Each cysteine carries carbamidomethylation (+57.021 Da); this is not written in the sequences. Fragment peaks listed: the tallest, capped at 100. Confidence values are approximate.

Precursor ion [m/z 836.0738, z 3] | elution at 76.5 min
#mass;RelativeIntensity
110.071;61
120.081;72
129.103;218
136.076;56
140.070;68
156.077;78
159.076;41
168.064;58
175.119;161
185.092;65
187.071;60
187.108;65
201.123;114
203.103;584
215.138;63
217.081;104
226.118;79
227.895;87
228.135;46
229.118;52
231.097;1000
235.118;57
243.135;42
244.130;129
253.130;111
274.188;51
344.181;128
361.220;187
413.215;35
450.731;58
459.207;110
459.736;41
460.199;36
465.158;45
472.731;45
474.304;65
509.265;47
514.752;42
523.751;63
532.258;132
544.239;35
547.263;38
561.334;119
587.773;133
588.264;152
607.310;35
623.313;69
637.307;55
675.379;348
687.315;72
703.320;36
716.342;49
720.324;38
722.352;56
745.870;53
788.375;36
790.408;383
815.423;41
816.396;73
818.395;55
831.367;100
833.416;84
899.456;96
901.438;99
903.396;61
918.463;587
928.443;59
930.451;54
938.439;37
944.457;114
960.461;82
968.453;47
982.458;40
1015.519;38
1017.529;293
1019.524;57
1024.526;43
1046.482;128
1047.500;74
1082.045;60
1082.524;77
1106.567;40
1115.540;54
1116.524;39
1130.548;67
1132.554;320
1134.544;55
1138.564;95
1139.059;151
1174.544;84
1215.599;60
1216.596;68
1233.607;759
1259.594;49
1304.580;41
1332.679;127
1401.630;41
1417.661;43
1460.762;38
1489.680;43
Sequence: TEIDKPSQM(ox)QVTDVQDNSIS(fo)VK (confidence 70%); TEIDKPSQM(ox)QVTDVQDNS(fo)ISVK (confidence 20%)
Localization is not certain.
From protein: Fibronectin (FN1, P02751)
Protein positions: 1631-1652
Organism: Homo sapiens
Assignments under the best match: {"129.103": "y1-H2O", "185.092": "int. PS", "201.123": "int. VT", "203.103": "a2", "215.138": "int. EI-CO", "217.081": "int. TD", "228.135": "int. QV", "229.118": "int. ID", "231.097": "b2", "243.135": "int. EI", "244.130": "int. DK", "344.181": "b3", "450.731": "y8-H2O++", "459.207": "b4", "459.736": "y8++", "474.304": "y4", "509.265": "y9++", "514.752": "b9-H2O++", "523.751": "b9++", "561.334": "y5", "587.773": "b10++", "637.307": "b11++", "675.379": "y6", "687.315": "int. PSQM(ox)QV", "722.352": "y13-NH3++", "790.408": "y7", "899.456": "b8", "901.438": "y8-NH3", "918.463": "y8", "960.461": "y17++", "1015.519": "y18-H2O++", "1017.529": "y9", "1024.526": "y18++", "1046.482": "b9", "1106.567": "y20-CH4SO++", "1115.540": "y10-NH3", "1132.554": "y10", "1138.564": "y20++", "1139.059": "y20++ M+1", "1174.544": "b10", "1215.599": "y11-H2O", "1216.596": "y11-NH3", "1233.607": "y11", "1332.679": "y12", "1489.680": "b13"}

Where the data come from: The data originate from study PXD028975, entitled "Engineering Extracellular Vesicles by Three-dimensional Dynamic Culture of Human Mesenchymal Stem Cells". The biological source of the sample is Homo sapiens. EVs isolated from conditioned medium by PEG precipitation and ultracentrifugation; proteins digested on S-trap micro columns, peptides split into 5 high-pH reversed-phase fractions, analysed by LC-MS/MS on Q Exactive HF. Recorded for this sample: strain: primary bone marrow mesenchymal stem cells; material: extracellular vesicles from conditioned medium; treatment: 3D dynamic aggregate culture; medium: alpha-MEM with 10% EV-depleted fetal bovine serum; extract: PEG precipitation, S-trap digest, high pH reversed-phase fractionation. Enzyme: trypsin. Mass spectrometer: Q Exactive HF.